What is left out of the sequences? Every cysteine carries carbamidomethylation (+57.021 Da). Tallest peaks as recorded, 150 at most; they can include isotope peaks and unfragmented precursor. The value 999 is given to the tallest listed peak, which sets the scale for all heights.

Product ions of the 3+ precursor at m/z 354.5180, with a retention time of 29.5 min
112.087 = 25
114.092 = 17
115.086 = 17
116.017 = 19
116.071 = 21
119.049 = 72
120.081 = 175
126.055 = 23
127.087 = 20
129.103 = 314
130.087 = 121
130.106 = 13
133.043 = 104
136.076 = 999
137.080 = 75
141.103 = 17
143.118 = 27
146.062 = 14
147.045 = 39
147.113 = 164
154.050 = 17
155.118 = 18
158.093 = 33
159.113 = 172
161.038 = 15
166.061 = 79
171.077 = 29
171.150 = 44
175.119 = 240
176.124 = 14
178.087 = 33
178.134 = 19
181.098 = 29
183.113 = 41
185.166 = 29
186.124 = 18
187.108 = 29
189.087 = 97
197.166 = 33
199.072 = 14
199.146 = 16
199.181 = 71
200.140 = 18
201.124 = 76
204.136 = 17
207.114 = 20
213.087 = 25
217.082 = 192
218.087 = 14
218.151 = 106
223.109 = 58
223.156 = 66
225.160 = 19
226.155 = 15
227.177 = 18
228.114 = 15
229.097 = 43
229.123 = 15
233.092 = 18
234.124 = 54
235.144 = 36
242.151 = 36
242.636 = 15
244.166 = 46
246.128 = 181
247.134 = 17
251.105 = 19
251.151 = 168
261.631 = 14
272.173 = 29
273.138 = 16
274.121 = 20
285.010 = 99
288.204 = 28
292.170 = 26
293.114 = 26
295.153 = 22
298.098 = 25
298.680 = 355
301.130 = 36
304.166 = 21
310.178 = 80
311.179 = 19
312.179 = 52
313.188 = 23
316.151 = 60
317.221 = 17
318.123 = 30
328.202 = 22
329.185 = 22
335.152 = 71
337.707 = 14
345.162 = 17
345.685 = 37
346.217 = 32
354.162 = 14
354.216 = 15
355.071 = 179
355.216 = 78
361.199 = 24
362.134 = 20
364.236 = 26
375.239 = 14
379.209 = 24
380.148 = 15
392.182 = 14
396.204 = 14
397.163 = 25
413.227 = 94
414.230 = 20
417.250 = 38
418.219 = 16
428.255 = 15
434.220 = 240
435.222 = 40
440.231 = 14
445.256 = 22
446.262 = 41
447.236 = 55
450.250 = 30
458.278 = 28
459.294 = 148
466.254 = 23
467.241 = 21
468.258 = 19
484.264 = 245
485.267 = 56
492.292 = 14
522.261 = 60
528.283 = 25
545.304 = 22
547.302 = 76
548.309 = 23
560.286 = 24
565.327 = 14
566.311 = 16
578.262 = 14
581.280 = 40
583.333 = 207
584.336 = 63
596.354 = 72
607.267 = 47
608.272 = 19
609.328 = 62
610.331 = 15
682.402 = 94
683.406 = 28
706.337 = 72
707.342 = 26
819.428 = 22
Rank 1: YSEVVATHR (prob. 0.99)
Modified residues: none; Chemical formula: C46H72N14O15; Monoisotopic mass: 1060.5302 Da; Precursor mass error: +1.9 ppm; Cleavages seen: 7 of 8; Precursor neutral mass: 1060.532 Da; Stretches of unproven order: Y1-S2
Annotated peaks:
112.087 → immonium R-NH3
136.076 → immonium Y
137.080 → immonium Y+i
158.093 → y1-NH3
175.119 → y1
176.124 → y1+i
207.114 → y3²⁺
223.109 → a2
233.092 → b2-H2O
234.124 → y4-NH3²⁺
242.636 → y4²⁺
251.105 → b2
292.170 → y5²⁺
295.153 → y2-NH3
312.179 → y2
316.151 → internal-SEV
362.134 → b3-H2O
380.148 → b3
396.204 → y3-NH3
413.227 → y3
414.230 → y3+i
466.254 → y4-H2O
467.241 → y4-NH3
484.264 → y4
485.267 → y4+i
565.327 → y5-H2O
566.311 → y5-NH3
583.333 → y5
584.336 → y5+i
682.402 → y6
683.406 → y6+i

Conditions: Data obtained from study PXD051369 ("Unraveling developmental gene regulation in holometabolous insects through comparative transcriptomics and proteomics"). The sample was obtained from Bombyx mori. Sample conditions: material: whole animal; time: pupa, day 3 post-pupation; stage: pupa. Proteolytic enzyme: trypsin. Precursors were fragmented using HCD; instrument: Orbitrap Exploris 480.